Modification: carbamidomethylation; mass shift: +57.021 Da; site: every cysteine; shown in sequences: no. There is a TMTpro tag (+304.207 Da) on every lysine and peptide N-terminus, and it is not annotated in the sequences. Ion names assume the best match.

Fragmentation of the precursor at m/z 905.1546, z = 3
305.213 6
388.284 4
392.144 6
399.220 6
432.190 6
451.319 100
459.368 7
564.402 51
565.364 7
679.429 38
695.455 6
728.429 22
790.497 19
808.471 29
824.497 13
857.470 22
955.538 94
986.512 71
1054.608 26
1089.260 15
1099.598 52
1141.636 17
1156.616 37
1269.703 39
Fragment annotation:
m/z 451.319: y1 +K
m/z 564.402: y2 +L
m/z 679.429: y3 +D
m/z 808.471: y4 +E
m/z 955.538: y5 +F
m/z 1054.608: y6 +V
m/z 1141.636: y7 +S
m/z 565.364: b2 +FL
m/z 728.429: b3 +Y
m/z 857.470: b4 +E
m/z 986.512: b5 +E
m/z 1099.598: b6 +L
m/z 1156.616: b7 +G
m/z 1269.703: b8 +L
m/z 392.144: internal FED
m/z 399.220: internal LGLD
m/z 305.213: tag ion
Putative peptide: FLYEELGLDSTSVFEDLK
Confidence in the match: 99%
Could also be: none
PTMs: only the fixed ones
Elemental formula: C113[13C]14H195N21[15N]4O39
Calculated monoisotopic mass: 2712.4395 Da
Precursor error: +0.9 ppm
Source protein: Prolyl endopeptidase-like (PREPL, Q4J6C6)
Residues whose order the peaks leave open: F1-L2, D9-T11

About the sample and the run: Biological source: Homo sapiens. The protease used was trypsin. The instrument used was Q Exactive.